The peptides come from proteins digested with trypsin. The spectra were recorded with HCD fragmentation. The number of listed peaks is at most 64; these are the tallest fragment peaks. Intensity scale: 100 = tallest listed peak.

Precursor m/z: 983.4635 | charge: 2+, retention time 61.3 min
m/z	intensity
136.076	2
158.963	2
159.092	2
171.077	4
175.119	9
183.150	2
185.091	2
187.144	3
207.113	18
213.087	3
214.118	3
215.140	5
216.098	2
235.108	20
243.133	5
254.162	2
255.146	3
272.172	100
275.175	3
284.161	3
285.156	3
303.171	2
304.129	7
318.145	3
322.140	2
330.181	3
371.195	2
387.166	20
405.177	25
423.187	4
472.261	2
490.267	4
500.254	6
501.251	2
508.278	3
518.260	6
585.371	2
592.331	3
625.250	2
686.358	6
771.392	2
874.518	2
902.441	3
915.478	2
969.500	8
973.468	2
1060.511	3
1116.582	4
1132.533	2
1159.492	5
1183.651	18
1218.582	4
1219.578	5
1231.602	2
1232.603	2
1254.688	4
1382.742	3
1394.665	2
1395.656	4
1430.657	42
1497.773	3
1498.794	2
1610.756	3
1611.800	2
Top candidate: SFSTIPDSASATDLWDPR - 99%
PTMs: none
Formula: C86H128N22O31
Theoretical neutral mass: 1964.9116 Da
Precursor error: +0.4 ppm
Explained intensity: 64%
Backbone bonds with an ion: 11 of 17
Stretches of unproven order: S1-F2, P6-D7, S8-A9, T12-D13, L14-D16
Fragment ions:
m/z 175.119: y1
m/z 272.172: y2
m/z 686.358: y5
m/z 902.441: y7
m/z 973.468: y8
m/z 1060.511: y9
m/z 1218.582: y11
m/z 1430.657: y13
m/z 235.108: b2
m/z 322.140: b3
m/z 423.187: b4
m/z 254.162: y2-H2O
m/z 255.146: y2-NH3
m/z 304.129: b3-H2O
m/z 405.177: b4-H2O
m/z 518.260: b5-H2O
m/z 207.113: a2
m/z 185.091: internal PD-CO
m/z 187.144: internal TI-CO
m/z 213.087: internal PD
m/z 215.140: internal TI
m/z 159.092: Imm-W
m/z 1219.578: y11+i